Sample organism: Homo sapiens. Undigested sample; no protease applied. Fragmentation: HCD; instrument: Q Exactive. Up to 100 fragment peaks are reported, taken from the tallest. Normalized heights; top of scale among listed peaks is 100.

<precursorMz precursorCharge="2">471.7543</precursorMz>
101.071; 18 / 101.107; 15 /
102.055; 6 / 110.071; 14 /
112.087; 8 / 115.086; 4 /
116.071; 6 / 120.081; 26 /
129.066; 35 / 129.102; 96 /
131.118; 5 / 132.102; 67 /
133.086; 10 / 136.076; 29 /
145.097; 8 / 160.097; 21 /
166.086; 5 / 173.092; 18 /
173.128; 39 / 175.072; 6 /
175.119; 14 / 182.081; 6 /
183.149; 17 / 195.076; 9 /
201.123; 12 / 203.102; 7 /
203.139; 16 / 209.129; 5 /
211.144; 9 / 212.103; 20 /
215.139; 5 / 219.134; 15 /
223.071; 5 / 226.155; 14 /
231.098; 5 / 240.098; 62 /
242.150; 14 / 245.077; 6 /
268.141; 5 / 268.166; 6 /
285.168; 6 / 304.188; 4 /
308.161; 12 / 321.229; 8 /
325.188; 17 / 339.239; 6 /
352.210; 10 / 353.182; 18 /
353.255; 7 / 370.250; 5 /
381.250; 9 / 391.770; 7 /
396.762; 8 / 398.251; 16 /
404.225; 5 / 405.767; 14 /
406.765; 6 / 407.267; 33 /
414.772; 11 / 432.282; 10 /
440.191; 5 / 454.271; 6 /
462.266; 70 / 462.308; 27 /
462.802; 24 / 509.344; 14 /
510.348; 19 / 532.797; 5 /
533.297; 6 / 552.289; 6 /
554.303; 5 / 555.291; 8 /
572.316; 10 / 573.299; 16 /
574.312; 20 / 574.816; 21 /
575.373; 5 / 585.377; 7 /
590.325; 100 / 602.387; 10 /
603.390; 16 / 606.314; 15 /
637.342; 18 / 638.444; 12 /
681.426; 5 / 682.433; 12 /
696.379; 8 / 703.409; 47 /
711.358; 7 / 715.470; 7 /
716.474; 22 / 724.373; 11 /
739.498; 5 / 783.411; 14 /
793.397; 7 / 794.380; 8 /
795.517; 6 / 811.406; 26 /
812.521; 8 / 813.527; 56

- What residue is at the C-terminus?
  The residue is leucine or isoleucine (L/I).

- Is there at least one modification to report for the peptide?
  Affirmative: cyclisation to pyroglutamate on the N-terminus.

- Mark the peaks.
  imm(Q): 101.071
imm(R-17): 112.087
y1: 132.102
y2-18: 201.123
a2: 212.103
y2: 219.134
b2-17: 223.071
b2: 240.098
a3: 325.188
y6^2+: 352.210
b3: 353.182
internal IQR: 398.251
y4: 462.266
y5-18: 572.316
y5-17: 573.299
y5: 590.325
b5: 637.342
a6: 696.379
y6: 703.409
b6: 724.373
a7: 783.411
b7-18: 793.397
b7-17: 794.380
b7: 811.406

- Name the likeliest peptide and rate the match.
  (pyro)-QQIQRSSL (99%)
Probable co-eluting peptide: KPLGIKTAL (2+), giving y2 203.139, b2 226.155, y3 304.188, b3 339.239, y4 432.282, b5 509.344, y6 602.387, y7 715.470, y8 812.521